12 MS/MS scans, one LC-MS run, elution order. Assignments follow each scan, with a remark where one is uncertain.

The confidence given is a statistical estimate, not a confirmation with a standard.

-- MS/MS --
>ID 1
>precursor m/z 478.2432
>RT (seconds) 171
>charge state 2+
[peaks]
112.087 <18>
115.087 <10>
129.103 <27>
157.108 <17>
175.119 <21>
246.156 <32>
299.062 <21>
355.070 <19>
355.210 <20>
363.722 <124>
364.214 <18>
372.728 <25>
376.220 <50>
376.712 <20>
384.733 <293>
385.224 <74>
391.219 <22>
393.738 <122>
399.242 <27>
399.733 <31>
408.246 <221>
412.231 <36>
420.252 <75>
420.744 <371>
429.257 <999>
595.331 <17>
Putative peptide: no confident match

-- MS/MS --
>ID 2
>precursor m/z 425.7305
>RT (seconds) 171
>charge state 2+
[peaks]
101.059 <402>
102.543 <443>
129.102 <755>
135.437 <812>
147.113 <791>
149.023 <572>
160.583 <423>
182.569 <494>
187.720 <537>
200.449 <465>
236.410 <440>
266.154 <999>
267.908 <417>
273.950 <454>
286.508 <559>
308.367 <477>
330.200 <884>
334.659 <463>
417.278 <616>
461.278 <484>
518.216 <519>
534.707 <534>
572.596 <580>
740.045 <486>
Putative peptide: not identified

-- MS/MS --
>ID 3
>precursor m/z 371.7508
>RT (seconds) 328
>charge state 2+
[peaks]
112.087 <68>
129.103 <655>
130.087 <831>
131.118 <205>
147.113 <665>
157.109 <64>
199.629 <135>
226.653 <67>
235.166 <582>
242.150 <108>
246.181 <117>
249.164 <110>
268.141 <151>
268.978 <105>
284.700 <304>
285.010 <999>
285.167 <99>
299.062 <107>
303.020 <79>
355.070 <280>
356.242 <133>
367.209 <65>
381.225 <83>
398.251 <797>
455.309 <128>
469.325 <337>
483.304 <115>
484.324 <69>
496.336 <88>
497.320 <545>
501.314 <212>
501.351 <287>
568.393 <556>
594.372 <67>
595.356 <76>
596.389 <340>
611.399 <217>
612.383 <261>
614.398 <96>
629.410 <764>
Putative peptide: LGRAVVK [55%]; something else [45%]
Peak assignments: 130.087 = y1-NH3, 398.251 = b4, 629.410 = y6, 147.113 = y1, 129.103 = y1-H2O, 568.393 = a6, 497.320 = b5, 596.389 = b6, 469.325 = a5, 612.383 = y6-NH3, 199.629 = b4²⁺, 246.181 = y2, 249.164 = b5²⁺, 285.167 = internal GRA, 381.225 = b4-NH3, 112.087 = imm R-NH3

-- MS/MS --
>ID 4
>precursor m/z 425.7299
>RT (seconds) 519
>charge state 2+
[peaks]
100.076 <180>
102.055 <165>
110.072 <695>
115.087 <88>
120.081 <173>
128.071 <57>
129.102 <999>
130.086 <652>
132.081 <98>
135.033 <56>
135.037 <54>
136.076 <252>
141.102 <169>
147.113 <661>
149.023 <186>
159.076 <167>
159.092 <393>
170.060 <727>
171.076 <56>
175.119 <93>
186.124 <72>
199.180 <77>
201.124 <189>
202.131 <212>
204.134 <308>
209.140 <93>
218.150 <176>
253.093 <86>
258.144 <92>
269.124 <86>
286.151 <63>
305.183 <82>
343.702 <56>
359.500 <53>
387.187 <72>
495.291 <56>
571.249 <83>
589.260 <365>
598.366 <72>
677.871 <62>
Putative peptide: not identified

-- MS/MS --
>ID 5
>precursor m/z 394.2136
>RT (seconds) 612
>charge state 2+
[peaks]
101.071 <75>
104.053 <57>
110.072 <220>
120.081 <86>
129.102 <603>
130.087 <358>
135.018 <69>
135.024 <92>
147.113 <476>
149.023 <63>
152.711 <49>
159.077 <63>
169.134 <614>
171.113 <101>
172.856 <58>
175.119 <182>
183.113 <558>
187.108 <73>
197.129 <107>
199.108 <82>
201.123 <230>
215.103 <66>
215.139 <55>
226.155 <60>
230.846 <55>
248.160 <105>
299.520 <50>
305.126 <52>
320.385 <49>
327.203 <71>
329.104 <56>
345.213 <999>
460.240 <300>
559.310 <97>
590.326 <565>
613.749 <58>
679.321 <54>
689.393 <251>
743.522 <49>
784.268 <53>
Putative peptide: EVVDPTK [95%]
Error: +0.4 ppm
Explained intensity: 45%
Cleavages seen: 5 of 6
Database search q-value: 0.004
Residues the ladder does not order: E1-V2
Peak assignments: 345.213 = y3, 129.102 = y1-H2O, 147.113 = y1, 130.087 = y1-NH3, 460.240 = y4, 201.123 = a2, 248.160 = y2, 559.310 = y5, 327.203 = y3-H2O

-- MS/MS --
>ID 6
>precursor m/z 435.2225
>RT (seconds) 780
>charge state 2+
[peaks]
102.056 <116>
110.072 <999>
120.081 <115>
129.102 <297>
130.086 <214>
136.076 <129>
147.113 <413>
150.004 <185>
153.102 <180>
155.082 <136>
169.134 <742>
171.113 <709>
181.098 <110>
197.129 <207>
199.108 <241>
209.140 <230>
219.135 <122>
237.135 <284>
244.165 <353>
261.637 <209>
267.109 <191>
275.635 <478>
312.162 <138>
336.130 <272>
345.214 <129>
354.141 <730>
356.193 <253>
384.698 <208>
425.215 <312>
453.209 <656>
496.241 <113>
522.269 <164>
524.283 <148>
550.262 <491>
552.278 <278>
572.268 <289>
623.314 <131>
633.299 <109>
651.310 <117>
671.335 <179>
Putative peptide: unidentified

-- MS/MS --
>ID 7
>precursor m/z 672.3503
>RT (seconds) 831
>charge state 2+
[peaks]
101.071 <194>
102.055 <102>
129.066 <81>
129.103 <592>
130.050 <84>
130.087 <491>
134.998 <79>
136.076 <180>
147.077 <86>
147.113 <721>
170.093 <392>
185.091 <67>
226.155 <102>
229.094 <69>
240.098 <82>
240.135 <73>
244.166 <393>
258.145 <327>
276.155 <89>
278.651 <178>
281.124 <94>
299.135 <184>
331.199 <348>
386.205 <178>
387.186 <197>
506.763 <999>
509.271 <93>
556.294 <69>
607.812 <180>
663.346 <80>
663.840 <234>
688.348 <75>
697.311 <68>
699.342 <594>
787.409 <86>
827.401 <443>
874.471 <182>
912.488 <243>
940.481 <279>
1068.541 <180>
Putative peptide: EQRAVDQLQEK [95%]
Error: +1.5 ppm
Explained intensity: 55%
Cleavages seen: 5 of 10
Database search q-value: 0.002
Residues the ladder does not order: E1-D6
Peak assignments: 147.113 = y1, 699.342 = b6, 129.103 = y1-H2O, 130.087 = y1-NH3, 827.401 = b7, 258.145 = y2-H2O, 940.481 = b8, 912.488 = a8, 663.840 = precursor-NH3²⁺, 387.186 = y3-NH3, 101.071 = imm Q, 1068.541 = b9, 386.205 = y3-H2O, 102.055 = a1, 276.155 = y2, 240.098 = b2-H2O, 663.346 = precursor-H2O²⁺

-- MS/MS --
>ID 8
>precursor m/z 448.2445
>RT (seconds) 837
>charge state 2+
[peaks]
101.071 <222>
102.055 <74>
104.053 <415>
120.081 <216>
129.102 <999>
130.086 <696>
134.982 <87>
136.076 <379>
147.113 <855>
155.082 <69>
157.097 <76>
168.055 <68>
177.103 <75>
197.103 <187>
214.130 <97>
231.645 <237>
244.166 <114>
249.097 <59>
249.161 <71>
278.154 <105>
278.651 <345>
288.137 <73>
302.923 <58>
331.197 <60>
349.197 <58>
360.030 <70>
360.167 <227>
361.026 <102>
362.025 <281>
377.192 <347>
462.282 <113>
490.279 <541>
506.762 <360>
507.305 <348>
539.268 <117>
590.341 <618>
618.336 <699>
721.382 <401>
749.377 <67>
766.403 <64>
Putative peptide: GRYLQMK [80%]; something else [20%]
Peak assignments: 129.102 = y1-H2O, 147.113 = y1, 618.336 = b5, 130.086 = y1-NH3, 590.341 = a5, 490.279 = b4, 104.053 = imm M, 721.382 = a6, 136.076 = imm Y, 377.192 = b3, 360.167 = b3-NH3, 101.071 = imm Q, 197.103 = b2-NH3, 462.282 = a4, 278.154 = y2, 214.130 = b2, 749.377 = b6, 349.197 = a3

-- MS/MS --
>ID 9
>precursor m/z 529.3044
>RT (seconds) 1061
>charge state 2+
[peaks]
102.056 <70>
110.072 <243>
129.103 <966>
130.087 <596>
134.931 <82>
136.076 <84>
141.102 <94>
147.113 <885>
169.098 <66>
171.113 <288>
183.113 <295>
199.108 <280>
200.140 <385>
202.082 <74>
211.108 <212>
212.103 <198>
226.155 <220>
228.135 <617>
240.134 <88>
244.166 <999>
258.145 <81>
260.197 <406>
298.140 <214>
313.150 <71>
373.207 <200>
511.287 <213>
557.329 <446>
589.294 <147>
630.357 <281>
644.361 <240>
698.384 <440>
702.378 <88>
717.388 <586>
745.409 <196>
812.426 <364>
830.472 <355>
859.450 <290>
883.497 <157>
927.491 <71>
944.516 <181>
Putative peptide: LNLSTRPEK [98%]
Error: +1.4 ppm
Explained intensity: 48%
Cleavages seen: 6 of 8
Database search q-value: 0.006
Residues the ladder does not order: T5-R6, P7-E8
Peak assignments: 129.103 = y1-H2O, 147.113 = y1, 228.135 = b2, 130.087 = y1-NH3, 717.388 = y6, 200.140 = a2, 830.472 = y7, 630.357 = y5, 511.287 = b5-H2O, 211.108 = b2-NH3, 373.207 = y3, 944.516 = y8, 258.145 = y2-H2O, 927.491 = y8-NH3, 102.056 = imm E
Apparently also in the isolation window: TPNTSPAELK, charge 2, m/z 529.28; its peaks: 199.108 = b2, 260.197 = y2, 313.150 = b3, 557.329 = y5, 644.361 = y6, 745.409 = y7, 859.450 = y8

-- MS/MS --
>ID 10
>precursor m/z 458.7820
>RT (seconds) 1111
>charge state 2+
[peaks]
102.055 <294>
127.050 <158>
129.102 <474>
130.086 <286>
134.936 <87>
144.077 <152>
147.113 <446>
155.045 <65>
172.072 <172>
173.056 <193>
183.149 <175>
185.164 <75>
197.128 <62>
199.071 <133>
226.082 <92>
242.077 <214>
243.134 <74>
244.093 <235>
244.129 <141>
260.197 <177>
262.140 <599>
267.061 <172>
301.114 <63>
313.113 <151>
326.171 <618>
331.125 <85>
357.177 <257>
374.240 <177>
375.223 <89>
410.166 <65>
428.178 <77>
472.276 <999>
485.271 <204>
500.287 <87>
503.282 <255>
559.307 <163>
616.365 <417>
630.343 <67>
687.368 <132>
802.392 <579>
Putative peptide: none found
Seems to contain ions of: IDGASPLDK, charge 2, m/z 458.24; its peaks: 147.113 = y1, 262.140 = y2, 357.177 = b4, 375.223 = y3, 472.276 = y4, 559.307 = y5, 630.343 = y6, 687.368 = y7, 802.392 = y8

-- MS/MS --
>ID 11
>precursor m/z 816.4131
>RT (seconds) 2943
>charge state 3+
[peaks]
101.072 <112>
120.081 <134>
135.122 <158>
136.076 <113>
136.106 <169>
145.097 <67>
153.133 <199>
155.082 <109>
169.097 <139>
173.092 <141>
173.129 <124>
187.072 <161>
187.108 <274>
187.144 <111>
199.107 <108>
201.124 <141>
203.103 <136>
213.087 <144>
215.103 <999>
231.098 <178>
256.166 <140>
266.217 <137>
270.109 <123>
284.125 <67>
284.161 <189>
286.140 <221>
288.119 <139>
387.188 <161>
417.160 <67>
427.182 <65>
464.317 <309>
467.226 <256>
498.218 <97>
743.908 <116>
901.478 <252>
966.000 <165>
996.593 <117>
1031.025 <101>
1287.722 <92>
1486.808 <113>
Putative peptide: unknown

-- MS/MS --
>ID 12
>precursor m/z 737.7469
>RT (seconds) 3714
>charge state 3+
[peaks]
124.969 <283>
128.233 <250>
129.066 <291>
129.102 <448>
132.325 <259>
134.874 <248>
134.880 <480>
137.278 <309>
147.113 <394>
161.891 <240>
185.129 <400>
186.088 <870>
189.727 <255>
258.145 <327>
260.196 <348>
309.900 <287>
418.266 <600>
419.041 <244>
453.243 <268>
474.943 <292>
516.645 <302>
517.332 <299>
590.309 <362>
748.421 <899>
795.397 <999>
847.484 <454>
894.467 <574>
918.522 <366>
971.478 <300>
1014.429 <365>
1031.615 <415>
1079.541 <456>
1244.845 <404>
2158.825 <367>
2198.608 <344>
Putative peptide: unassigned

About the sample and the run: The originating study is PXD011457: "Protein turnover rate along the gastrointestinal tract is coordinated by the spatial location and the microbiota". Sample from Mus musculus. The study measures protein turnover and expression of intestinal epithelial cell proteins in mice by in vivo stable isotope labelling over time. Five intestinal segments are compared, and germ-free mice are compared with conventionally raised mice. Sample details: treatment: germ-free. Peptides were generated by digestion with trypsin. Frag. method: HCD.